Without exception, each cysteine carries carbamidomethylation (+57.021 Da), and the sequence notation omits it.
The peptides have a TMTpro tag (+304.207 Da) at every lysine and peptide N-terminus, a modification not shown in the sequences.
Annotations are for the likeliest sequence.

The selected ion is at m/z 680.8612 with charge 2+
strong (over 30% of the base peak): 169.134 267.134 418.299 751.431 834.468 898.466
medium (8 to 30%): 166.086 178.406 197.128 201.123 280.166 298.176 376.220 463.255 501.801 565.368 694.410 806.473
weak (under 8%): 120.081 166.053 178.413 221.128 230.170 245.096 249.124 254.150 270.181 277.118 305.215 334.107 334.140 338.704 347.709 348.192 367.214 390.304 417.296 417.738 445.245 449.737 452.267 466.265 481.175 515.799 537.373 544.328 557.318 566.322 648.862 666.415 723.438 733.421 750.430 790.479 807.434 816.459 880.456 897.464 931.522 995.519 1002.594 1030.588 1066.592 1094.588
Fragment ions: y1 at 166.086, y2 at 267.134, y4 at 463.255, b1 at 418.299, b2 at 565.368, b3 at 694.410, b4 at 751.431, b5 at 898.466, b6 at 995.519, b7 at 1094.588, y2-H2O at 249.124, y3-H2O at 348.192, y4-H2O at 445.245, b4-H2O at 733.421, b5-CH4SO at 834.468, b5-H2O at 880.456, b6-CH4SO at 931.522, b7-CH4SO at 1030.588, a1 at 390.304, a2 at 537.373, a3 at 666.415, a4 at 723.438, a7 at 1066.592, prec-CH4SO^2 at 648.862, PV-CO internal at 169.134, PV internal at 197.128, VT internal at 201.123, M(+15.99)P internal at 245.096, FE internal at 277.118, PVT-H2O internal at 280.166, PVT internal at 298.176, EGM(+15.99) internal at 334.107, FEG internal at 334.140, FEGM(+15.99) internal at 481.175, immonium F at 120.081, tag ion at 305.215
Matches: {"IFEGM(+15.99)PVTF": "very strong, 99%"}
Mods: oxidation on M5
Calculated monoisotopic mass: 1359.7069 Da
Cleavages seen: 8 of 8
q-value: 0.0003
From protein: Palladin (PALLD, Q8WX93)
Location: 1012-1020
Taxon: Homo sapiens
Precursor neutral mass: 1359.708 Da
Residues whose order the peaks leave open: none

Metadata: Material from Homo sapiens was analysed. The sample: strain: HCT116; material: cell lysate; extract: soluble fraction after 48-58 °C heat gradient; multiplexed treatments: water control, O-acetyl-ADP-ribose, ADP-ribose, nicotinamide, NAD, AMP (1 mM each). For digestion, trypsin was used. Instrument: Orbitrap Fusion Lumos; fragmentation: HCD.